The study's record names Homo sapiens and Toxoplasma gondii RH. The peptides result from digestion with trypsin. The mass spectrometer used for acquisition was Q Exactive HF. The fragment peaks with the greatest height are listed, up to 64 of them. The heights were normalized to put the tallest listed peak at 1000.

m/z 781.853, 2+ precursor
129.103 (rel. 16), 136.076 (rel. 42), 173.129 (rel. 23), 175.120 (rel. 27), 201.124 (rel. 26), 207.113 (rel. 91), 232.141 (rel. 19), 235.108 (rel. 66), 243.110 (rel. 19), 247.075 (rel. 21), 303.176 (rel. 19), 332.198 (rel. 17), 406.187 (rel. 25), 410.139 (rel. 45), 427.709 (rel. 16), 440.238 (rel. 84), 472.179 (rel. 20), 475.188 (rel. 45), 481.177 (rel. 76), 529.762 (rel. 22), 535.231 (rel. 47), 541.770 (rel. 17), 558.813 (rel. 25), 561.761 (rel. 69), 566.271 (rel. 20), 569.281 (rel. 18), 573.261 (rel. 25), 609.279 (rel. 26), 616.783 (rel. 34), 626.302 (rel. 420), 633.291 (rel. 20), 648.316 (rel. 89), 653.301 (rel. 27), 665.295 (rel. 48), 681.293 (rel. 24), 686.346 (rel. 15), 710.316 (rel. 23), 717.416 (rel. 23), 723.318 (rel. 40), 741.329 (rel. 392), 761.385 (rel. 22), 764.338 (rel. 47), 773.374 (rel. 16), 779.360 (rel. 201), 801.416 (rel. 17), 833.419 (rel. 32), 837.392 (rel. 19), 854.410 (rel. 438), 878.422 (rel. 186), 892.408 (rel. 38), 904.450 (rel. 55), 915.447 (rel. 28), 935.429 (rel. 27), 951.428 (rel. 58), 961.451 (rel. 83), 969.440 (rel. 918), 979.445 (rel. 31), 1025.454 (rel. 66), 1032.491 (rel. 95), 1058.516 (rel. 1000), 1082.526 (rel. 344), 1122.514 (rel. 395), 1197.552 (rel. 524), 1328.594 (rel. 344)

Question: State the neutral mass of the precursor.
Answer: It is 1561.691 Da, since (m/z − 1.00728) × 2 gives that value.

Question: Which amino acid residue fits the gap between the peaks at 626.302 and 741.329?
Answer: The match is aspartate (D): gap 115.027, residue mass 115.027.

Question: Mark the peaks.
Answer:
- y1, 175.12
- y2, 232.14
- y3, 303.18
- y4, 440.24
- y5, 569.28
- y6, 626.30
- y7, 741.33
- y8, 854.41
- y8 2+, 427.71
- y9, 969.44
- y10, 1082.53
- y10 2+, 541.77
- y11, 1197.55
- y12, 1328.59
- b2, 235.11
- b4, 481.18
- y6-NH3, 609.28
- y7-H2O, 723.32
- y8-NH3, 837.39
- y9-H2O, 951.43
- a2, 207.11
- MD internal, 247.08
- YMD internal, 410.14
- MDID internal, 475.19
- Y immonium, 136.08

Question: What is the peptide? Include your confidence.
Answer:
1. AYMDIDIDGEHAGR (99%)

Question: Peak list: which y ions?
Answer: y1, y2, y3, y4, y5, y6, y7, y8, y9, y10, y11 and y12.

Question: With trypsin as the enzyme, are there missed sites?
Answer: No missed cleavages.